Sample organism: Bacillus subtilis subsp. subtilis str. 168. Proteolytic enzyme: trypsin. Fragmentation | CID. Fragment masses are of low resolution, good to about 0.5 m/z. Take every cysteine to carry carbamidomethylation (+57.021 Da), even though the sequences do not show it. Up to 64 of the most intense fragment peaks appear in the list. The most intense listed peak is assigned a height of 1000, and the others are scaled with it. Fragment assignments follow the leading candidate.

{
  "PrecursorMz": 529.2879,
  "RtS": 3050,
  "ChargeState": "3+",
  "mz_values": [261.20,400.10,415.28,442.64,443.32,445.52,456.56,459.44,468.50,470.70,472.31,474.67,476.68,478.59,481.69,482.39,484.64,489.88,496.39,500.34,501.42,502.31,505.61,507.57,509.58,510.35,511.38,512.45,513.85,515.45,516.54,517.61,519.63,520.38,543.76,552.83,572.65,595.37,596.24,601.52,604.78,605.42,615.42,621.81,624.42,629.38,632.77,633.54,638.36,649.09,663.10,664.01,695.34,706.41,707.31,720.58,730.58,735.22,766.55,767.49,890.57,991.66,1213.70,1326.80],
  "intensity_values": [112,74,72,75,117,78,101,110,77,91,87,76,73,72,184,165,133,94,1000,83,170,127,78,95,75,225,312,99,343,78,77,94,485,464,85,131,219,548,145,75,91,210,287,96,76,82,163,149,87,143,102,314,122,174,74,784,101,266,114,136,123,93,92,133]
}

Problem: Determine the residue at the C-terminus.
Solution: Lysine, i.e. K.

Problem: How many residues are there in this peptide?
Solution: The peptide has 14 residues.

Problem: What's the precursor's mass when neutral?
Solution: Applying (m/z − 1.00728) × 3 yields 1584.842 Da.

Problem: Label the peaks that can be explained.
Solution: 615.42 y5, 730.58 y6 +D, 890.57 y7 +C, 991.66 y8 +T, 496.39 y8^2, 552.83 y9^2 +I, 482.39 b5, 595.37 b6 +I, 1213.70 b11, 1326.80 b12 +L, 664.01 b12^2, 720.58 b13^2 +I, 649.09 y11-H2O^2, 596.24 b6 isotope

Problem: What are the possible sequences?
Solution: VGDPLITCDLELIK
ID confidence: 99%

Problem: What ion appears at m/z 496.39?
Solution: m/z 496.39 is labelled y8^2, which refers to the last 8 residues (TCDLELIK), charge 2+.

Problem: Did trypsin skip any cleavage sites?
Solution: No.